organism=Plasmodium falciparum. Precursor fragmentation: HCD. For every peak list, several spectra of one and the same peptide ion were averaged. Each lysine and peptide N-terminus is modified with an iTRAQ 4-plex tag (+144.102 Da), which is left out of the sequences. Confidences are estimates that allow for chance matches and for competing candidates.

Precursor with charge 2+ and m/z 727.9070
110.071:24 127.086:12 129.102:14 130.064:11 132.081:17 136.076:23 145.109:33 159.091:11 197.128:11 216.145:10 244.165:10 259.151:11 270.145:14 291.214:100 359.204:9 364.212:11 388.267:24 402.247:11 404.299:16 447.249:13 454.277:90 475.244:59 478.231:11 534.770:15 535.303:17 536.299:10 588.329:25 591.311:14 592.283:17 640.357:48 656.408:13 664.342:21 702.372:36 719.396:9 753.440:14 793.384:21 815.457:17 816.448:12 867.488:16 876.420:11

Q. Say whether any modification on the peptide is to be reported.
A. None.

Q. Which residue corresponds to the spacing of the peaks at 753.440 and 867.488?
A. Observed 114.048, residue mass 114.043, matched to asparagine (N).

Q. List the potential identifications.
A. {"AMQLNLWYK": "99%"}

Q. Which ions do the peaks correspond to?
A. {"Y immonium": 136.076, "cleaved tag": 145.109, "W immonium": 159.091, "b1": 216.145, "y1": 291.214, "a3": 447.249, "y2": 454.277, "b3": 475.244, "b4": 588.329, "y3": 640.357, "b5": 702.372, "precursor-NH3(2+)": 719.396, "y4": 753.440, "b6": 815.457, "b6 isotope": 816.448, "y5": 867.488}

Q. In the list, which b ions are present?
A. b1, b3, b4, b5 and b6.

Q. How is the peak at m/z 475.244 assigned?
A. m/z 475.244, ion b3, the first 3 residues (AMQ), charge 1+.

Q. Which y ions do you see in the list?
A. y1, y2, y3, y4 and y5.